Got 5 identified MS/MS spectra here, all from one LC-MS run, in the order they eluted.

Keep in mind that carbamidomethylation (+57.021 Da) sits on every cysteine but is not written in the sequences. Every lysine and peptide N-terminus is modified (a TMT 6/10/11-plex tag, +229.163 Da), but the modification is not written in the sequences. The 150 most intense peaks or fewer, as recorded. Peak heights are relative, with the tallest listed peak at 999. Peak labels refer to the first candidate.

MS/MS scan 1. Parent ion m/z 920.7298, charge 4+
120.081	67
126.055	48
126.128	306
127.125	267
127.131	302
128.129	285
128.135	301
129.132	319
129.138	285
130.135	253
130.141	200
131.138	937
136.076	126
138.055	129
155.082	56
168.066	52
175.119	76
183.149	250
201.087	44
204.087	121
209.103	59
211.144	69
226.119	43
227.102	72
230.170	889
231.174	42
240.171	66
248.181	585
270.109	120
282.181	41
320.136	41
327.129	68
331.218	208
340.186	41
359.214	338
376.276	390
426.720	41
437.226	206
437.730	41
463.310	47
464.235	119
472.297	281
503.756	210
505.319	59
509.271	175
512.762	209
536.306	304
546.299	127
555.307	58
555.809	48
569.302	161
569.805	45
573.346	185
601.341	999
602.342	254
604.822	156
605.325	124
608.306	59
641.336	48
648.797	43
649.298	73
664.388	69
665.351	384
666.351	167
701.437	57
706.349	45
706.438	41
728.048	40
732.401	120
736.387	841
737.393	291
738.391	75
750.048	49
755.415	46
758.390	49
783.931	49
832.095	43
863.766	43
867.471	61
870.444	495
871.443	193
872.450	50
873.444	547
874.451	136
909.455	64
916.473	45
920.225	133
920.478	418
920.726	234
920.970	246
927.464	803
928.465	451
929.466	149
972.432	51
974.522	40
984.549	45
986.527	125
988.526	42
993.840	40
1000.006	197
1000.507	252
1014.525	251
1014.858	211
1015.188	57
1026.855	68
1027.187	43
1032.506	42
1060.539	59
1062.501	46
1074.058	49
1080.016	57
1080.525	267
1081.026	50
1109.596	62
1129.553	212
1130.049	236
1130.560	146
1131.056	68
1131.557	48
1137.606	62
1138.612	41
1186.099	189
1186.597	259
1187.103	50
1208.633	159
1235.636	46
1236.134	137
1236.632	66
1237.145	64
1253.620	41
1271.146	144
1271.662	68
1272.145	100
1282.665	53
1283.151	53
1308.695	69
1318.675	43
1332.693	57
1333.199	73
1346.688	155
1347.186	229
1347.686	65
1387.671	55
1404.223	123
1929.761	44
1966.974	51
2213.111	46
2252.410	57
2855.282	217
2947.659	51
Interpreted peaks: 376.276 y1 | 536.306 y2 | 665.351 y3 | 736.387 y4 | 873.444 y5 | 437.226 y5^2+ | 986.527 y6 | 758.390 y10^2+ | 1000.006 y14^2+ | 1080.016 y15^2+ | 1129.553 y16^2+ | 1186.099 y17^2+ | 1235.636 y18^2+ | 1271.146 y19^2+ | 359.214 b1 | 472.297 b2 | 601.341 b3 | 755.415 b5 | 870.444 b6 | 927.464 b7 | 1137.606 b9 | 1208.633 b10 | 1282.665 b21^2+ | 1346.688 b22^2+ | 1318.675 y20-18^2+ | 909.455 b7-18 | 331.218 a1 | 573.346 a3 | 920.225 precursor^4+ | 155.082 int. PG | 183.149 int. PI-28 | 201.087 int. AE | 209.103 int. HA | 211.144 int. PI | 227.102 int. EP | 270.109 int. PGD | 282.181 int. PIA | 327.129 int. PGDG | 340.186 int. LEP | 230.170 intact tag | 126.128 reporter ion | 127.125 reporter ion | 127.131 reporter ion | 128.129 reporter ion | 128.135 reporter ion | 129.132 reporter ion | 129.138 reporter ion | 130.135 reporter ion | 130.141 reporter ion | 131.138 reporter ion | 231.174 intact tag iso1 | 437.730 y5^2+ iso1 | 602.342 b3 iso1 | 666.351 y3 iso1 | 737.393 y4 iso1 | 738.391 y4 iso2 | 871.443 b6 iso1 | 872.450 b6 iso2 | 874.451 y5 iso1 | 920.478 precursor^4+ iso1 | 920.726 precursor^4+ iso2 | 920.970 precursor^4+ iso3 | 928.465 b7 iso1 | 929.466 b7 iso2 | 1000.507 y14^2+ iso1 | 1080.525 y15^2+ iso1 | 1081.026 y15^2+ iso2 | 1130.049 y16^2+ iso1 | 1130.560 y16^2+ iso2 | 1131.056 y16^2+ iso3 | 1138.612 b9 iso1 | 1186.597 y17^2+ iso1 | 1187.103 y17^2+ iso2 | 1236.134 y18^2+ iso1 | 1236.632 y18^2+ iso2 | 1237.145 y18^2+ iso3 | 1347.186 b22^2+ iso1 | 1347.686 b22^2+ iso2
Top candidate: ELEPGDGPIAVIVCPTRELCQQIHAECK as its M+2 isotope 99%
Chemical formula: C152[13C]8H263N41[15N]2O49S3
Matched intensity: 74%
Neutral mass: 3678.890 Da (M+2 peak)

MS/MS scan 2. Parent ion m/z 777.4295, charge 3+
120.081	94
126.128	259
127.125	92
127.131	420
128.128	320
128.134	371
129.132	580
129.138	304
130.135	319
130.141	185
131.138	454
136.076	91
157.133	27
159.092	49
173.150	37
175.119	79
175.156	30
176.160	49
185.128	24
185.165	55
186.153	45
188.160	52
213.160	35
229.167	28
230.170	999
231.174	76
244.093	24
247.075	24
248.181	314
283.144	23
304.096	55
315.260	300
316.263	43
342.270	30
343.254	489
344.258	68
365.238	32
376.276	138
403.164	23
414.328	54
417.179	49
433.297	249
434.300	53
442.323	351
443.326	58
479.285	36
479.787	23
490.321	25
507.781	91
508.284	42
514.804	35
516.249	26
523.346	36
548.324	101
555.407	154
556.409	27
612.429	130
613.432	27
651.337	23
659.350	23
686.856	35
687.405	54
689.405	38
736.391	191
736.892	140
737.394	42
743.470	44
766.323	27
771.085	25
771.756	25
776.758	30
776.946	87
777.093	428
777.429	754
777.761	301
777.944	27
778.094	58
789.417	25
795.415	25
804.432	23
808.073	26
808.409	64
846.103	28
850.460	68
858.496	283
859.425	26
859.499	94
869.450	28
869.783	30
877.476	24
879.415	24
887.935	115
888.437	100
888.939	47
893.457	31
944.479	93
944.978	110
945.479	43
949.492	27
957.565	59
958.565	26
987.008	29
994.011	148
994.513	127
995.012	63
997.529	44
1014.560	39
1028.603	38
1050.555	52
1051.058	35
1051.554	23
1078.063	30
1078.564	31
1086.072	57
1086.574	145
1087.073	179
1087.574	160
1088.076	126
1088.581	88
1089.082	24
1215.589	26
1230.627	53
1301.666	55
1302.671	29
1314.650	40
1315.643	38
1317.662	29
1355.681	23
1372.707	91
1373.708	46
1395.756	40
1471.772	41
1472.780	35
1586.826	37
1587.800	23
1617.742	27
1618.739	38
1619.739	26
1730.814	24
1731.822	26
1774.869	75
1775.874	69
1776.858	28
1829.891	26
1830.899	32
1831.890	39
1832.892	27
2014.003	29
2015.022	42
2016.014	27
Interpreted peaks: 376.276 y1 | 433.297 y2 | 548.324 y3 | 1014.560 y6 | 507.781 y6^2+ | 1230.627 y8 | 1301.666 y9 | 651.337 y9^2+ | 1372.707 y10 | 686.856 y10^2+ | 1471.772 y11 | 736.391 y11^2+ | 859.425 y13^2+ | 1774.869 y14 | 887.935 y14^2+ | 944.479 y15^2+ | 994.011 y16^2+ | 343.254 b1 | 442.323 b2 | 555.407 b3 | 612.429 b4 | 743.470 b5 | 858.496 b6 | 957.565 b7 | 1028.603 b8 | 687.405 y4-17 | 850.460 y5-17 | 997.529 y6-17 | 1355.681 y10-17 | 879.415 y14-17^2+ | 315.260 a1 | 414.328 a2 | 771.085 precursor-18^3+ | 777.093 precursor^3+ | 185.165 int. VI-28 | 213.160 int. VI | 247.075 int. MD | 304.096 int. GMD | 403.164 int. GMDV | 417.179 int. IGMD | 120.081 imm(F) | 136.076 imm(Y) | 230.170 intact tag | 126.128 reporter ion | 127.125 reporter ion | 127.131 reporter ion | 128.128 reporter ion | 128.134 reporter ion | 129.132 reporter ion | 129.138 reporter ion | 130.135 reporter ion | 130.141 reporter ion | 131.138 reporter ion | 231.174 intact tag iso1 | 316.263 a1 iso1 | 344.258 b1 iso1 | 434.300 y2 iso1 | 443.326 b2 iso1 | 508.284 y6^2+ iso1 | 556.409 b3 iso1 | 613.432 b4 iso1 | 736.892 y11^2+ iso1 | 737.394 y11^2+ iso2 | 777.429 precursor^3+ iso1 | 777.761 precursor^3+ iso2 | 778.094 precursor^3+ iso3 | 859.499 b6 iso1 | 888.437 y14^2+ iso1 | 888.939 y14^2+ iso2 | 944.978 y15^2+ iso1 | 945.479 y15^2+ iso2 | 958.565 b7 iso1 | 994.513 y16^2+ iso1 | 995.012 y16^2+ iso2 | 1302.671 y9 iso1 | 1373.708 y10 iso1 | 1472.780 y11 iso1 | 1775.874 y14 iso1
Top candidate: IVIGMDVAASEFYRDGK as its M+1 isotope 99%
Chemical formula: C99[13C]8H171N23[15N]2O30S
Matched intensity: 78%
Neutral mass: 2329.267 Da (M+1 peak)

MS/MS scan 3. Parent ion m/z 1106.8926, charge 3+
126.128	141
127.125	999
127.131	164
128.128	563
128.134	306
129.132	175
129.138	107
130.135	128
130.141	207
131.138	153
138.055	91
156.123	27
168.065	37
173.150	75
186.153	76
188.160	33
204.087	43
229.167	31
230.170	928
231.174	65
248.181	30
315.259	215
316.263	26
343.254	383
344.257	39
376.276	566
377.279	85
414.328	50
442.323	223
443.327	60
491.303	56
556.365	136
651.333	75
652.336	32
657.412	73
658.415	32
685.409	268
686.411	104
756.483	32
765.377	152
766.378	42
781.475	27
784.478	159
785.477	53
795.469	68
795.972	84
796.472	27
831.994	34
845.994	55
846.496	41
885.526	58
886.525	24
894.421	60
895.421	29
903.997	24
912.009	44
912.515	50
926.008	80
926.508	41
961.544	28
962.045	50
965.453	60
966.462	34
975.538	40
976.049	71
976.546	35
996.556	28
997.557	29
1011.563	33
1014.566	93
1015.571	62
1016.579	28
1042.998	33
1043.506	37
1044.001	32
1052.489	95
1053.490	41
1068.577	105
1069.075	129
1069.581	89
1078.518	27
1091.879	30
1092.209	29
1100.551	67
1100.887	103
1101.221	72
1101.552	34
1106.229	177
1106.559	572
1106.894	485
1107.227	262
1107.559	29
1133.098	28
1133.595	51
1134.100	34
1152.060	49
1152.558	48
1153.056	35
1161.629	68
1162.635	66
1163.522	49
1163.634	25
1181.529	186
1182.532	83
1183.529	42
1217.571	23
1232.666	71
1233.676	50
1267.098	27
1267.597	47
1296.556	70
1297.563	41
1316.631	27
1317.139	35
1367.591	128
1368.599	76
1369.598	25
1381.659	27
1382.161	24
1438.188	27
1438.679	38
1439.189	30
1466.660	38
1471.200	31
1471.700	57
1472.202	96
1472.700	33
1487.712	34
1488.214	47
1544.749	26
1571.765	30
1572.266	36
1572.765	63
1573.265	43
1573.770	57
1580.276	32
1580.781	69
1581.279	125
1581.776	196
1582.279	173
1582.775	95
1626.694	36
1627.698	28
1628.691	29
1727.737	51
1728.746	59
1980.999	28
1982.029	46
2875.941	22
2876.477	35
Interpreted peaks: 376.276 y1 | 491.303 y2 | 651.333 y3 | 765.377 y4 | 894.421 y5 | 965.453 y6 | 1052.489 y7 | 1181.529 y8 | 1296.556 y9 | 1367.591 y10 | 1466.660 y11 | 1626.694 y12 | 1727.737 y13 | 1042.998 y14^2+ | 1078.518 y15^2+ | 1152.060 y16^2+ | 1267.098 y18^2+ | 1316.631 y19^2+ | 1438.188 y21^2+ | 1487.712 y22^2+ | 343.254 b1 | 442.323 b2 | 556.365 b3 | 685.409 b4 | 784.478 b5 | 885.526 b6 | 1014.566 b7 | 1161.629 b8 | 1232.666 b9 | 795.469 b10^2+ | 845.994 b11^2+ | 926.008 b12^2+ | 975.538 b13^2+ | 1068.577 b15^2+ | 1133.098 b16^2+ | 1471.200 b22^2+ | 1163.522 y8-18 | 996.556 b7-18 | 315.259 a1 | 414.328 a2 | 657.412 a4 | 756.483 a5 | 1100.551 precursor-17^3+ | 1106.229 precursor^3+ | 230.170 intact tag | 126.128 reporter ion | 127.125 reporter ion | 127.131 reporter ion | 128.128 reporter ion | 128.134 reporter ion | 129.132 reporter ion | 129.138 reporter ion | 130.135 reporter ion | 130.141 reporter ion | 131.138 reporter ion | 231.174 intact tag iso1 | 316.263 a1 iso1 | 344.257 b1 iso1 | 377.279 y1 iso1 | 443.327 b2 iso1 | 652.336 y3 iso1 | 658.415 a4 iso1 | 686.411 b4 iso1 | 766.378 y4 iso1 | 785.477 b5 iso1 | 795.972 b10^2+ iso1 | 796.472 b10^2+ iso2 | 846.496 b11^2+ iso1 | 886.525 b6 iso1 | 895.421 y5 iso1 | 926.508 b12^2+ iso1 | 966.462 y6 iso1 | 997.557 b7-18 iso1 | 1015.571 b7 iso1 | 1016.579 b7 iso2 | 1043.506 y14^2+ iso1 | 1044.001 y14^2+ iso2 | 1053.490 y7 iso1 | 1069.075 b15^2+ iso1 | 1069.581 b15^2+ iso2 | 1100.887 precursor-17^3+ iso1 | 1101.221 precursor-17^3+ iso2 | 1101.552 precursor-17^3+ iso3 | 1106.559 precursor^3+ iso1 | 1106.894 precursor^3+ iso2 | 1107.227 precursor^3+ iso3 | 1133.595 b16^2+ iso1 | 1134.100 b16^2+ iso2 | 1152.558 y16^2+ iso1 | 1153.056 y16^2+ iso2 | 1162.635 b8 iso1 | 1163.634 b8 iso2 | 1182.532 y8 iso1 | 1183.529 y8 iso2 | 1233.676 b9 iso1 | 1267.597 y18^2+ iso1 | 1297.563 y9 iso1 | 1317.139 y19^2+ iso1 | 1368.599 y10 iso1 | 1369.598 y10 iso2 | 1438.679 y21^2+ iso1 | 1439.189 y21^2+ iso2 | 1471.700 b22^2+ iso1 | 1472.202 b22^2+ iso2 | 1472.700 b22^2+ iso3 | 1488.214 y22^2+ iso1 | 1627.698 y12 iso1 | 1628.691 y12 iso2 | 1728.746 y13 iso1
Top candidate: LVNEVTEFAKTCVADESAENCDK as its M+2 isotope 99%
Chemical formula: C132[13C]12H233N32[15N]3O49S2
Matched intensity: 85%
Neutral mass: 3317.656 Da (M+2 peak)

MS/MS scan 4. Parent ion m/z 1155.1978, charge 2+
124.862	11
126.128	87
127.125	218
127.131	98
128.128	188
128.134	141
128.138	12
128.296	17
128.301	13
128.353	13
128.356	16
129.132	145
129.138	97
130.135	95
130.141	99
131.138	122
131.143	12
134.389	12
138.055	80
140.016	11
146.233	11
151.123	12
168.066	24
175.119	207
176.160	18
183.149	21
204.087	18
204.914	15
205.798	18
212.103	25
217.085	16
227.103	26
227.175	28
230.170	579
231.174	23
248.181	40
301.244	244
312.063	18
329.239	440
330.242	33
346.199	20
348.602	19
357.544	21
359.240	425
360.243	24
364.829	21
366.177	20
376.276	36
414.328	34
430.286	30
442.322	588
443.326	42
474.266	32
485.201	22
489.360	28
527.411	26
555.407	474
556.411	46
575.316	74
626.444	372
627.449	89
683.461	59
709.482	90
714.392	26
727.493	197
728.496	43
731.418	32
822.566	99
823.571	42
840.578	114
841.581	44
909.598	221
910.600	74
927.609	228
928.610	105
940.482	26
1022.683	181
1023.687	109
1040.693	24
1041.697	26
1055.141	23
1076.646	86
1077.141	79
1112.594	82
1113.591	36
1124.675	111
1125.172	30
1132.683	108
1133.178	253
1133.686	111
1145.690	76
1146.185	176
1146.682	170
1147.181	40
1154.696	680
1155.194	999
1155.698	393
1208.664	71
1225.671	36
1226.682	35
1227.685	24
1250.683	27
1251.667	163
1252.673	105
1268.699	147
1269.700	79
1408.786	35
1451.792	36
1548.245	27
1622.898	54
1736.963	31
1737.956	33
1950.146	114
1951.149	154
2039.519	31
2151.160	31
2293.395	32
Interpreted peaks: 175.119 y1 | 359.240 y3 | 474.266 y4 | 575.316 y5 | 731.418 y6 | 1268.699 y11 | 329.239 b1 | 442.322 b2 | 555.407 b3 | 626.444 b4 | 727.493 b5 | 840.578 b6 | 927.609 b7 | 1040.693 b8 | 1950.146 b16 | 714.392 y6-17 | 940.482 y8-17 | 1250.683 y11-18 | 1251.667 y11-17 | 1451.792 y13-17 | 1736.963 y16-17 | 709.482 b5-18 | 822.566 b6-18 | 909.598 b7-18 | 1022.683 b8-18 | 301.244 a1 | 414.328 a2 | 527.411 a3 | 1145.690 precursor-18^2+ | 1146.185 precursor-17^2+ | 1154.696 precursor^2+ | 227.103 int. PE | 227.175 int. LL | 230.170 intact tag | 126.128 reporter ion | 127.125 reporter ion | 127.131 reporter ion | 128.128 reporter ion | 128.134 reporter ion | 128.138 reporter ion | 129.132 reporter ion | 129.138 reporter ion | 130.135 reporter ion | 130.141 reporter ion | 131.138 reporter ion | 131.143 reporter ion | 231.174 intact tag iso1 | 330.242 b1 iso1 | 360.243 y3 iso1 | 443.326 b2 iso1 | 556.411 b3 iso1 | 627.449 b4 iso1 | 728.496 b5 iso1 | 823.571 b6-18 iso1 | 841.581 b6 iso1 | 910.600 b7-18 iso1 | 928.610 b7 iso1 | 1023.687 b8-18 iso1 | 1041.697 b8 iso1 | 1146.682 precursor-17^2+ iso1 | 1147.181 precursor-17^2+ iso2 | 1155.194 precursor^2+ iso1 | 1155.698 precursor^2+ iso2 | 1252.673 y11-17 iso1 | 1269.700 y11 iso1 | 1737.956 y16-17 iso1 | 1951.149 b16 iso1
Top candidate: VLLATLSIPITPERTDIAR as its M+1 isotope 99%
Chemical formula: C101[13C]4H183N26[15N]O30
Matched intensity: 84%
Neutral mass: 2308.381 Da (M+1 peak)

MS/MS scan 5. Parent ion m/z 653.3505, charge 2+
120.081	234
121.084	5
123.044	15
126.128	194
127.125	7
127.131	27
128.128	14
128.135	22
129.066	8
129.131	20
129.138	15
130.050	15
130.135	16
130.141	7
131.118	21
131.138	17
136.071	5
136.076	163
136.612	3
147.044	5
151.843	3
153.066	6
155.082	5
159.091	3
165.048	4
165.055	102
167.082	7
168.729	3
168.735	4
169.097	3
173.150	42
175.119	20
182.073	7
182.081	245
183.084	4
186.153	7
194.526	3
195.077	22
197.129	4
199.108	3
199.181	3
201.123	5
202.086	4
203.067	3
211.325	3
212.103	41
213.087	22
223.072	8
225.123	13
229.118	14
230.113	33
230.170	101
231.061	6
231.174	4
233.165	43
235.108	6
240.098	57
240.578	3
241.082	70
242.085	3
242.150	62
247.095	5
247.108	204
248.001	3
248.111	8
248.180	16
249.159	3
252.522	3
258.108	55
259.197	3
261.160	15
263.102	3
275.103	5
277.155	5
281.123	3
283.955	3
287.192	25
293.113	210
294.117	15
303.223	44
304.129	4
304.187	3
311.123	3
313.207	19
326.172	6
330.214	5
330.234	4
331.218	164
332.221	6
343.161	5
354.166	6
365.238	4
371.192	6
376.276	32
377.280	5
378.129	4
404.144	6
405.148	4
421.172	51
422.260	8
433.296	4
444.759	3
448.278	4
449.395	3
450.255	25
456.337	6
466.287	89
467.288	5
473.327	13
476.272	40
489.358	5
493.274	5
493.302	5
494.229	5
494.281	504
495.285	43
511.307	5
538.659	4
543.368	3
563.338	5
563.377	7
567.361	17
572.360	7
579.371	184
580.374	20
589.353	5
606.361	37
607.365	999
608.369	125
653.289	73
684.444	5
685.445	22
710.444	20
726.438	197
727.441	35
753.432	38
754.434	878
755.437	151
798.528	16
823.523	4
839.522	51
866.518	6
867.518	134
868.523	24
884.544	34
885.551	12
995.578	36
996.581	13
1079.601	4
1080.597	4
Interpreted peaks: 182.081 y1 | 311.123 y2 | 331.218 b1 | 494.281 b2 | 607.365 b3 | 754.434 b4 | 867.518 b5 | 995.578 b6 | 293.113 y2-18 | 421.172 y3-18 | 476.272 b2-18 | 589.353 b3-18 | 303.223 a1 | 466.287 a2 | 579.371 a3 | 726.438 a4 | 839.522 a5 | 230.113 int. QE-28 | 233.165 int. LF-28 | 240.098 int. QE-18 | 242.150 int. LQ | 249.159 int. YL-28 | 258.108 int. QE | 261.160 int. LF | 277.155 int. YL | 371.192 int. LQE | 120.081 imm(F) | 136.076 imm(Y) | 230.170 intact tag | 126.128 reporter ion | 127.125 reporter ion | 127.131 reporter ion | 128.128 reporter ion | 128.135 reporter ion | 129.131 reporter ion | 129.138 reporter ion | 130.135 reporter ion | 130.141 reporter ion | 131.138 reporter ion | 121.084 imm(F) iso1 | 183.084 y1 iso1 | 231.174 intact tag iso1 | 294.117 y2-18 iso1 | 332.221 b1 iso1 | 467.288 a2 iso1 | 495.285 b2 iso1 | 580.374 a3 iso1 | 608.369 b3 iso1 | 727.441 a4 iso1 | 755.437 b4 iso1 | 868.523 b5 iso1 | 996.581 b6 iso1
Top candidate: TYLFLQEY 99%
Chemical formula: C61[13C]4H93N10[15N]O17
Matched intensity: 80%
Neutral mass: 1304.686 Da

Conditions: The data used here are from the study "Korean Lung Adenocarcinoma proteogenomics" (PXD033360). The sample material stems from Homo sapiens. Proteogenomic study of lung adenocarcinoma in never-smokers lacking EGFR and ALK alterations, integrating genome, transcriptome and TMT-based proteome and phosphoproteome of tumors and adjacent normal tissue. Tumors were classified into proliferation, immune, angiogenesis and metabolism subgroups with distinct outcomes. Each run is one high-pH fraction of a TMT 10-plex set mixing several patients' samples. Sample conditions: material: lung tissue; clinical group: never-smoker lung adenocarcinoma without EGFR or ALK alteration; extract: tryptic peptides, high-pH reversed-phase fraction, global proteome; fraction: 12. Enzyme: trypsin. The peptide ions were fragmented by HCD; the mass spectrometer was Q Exactive.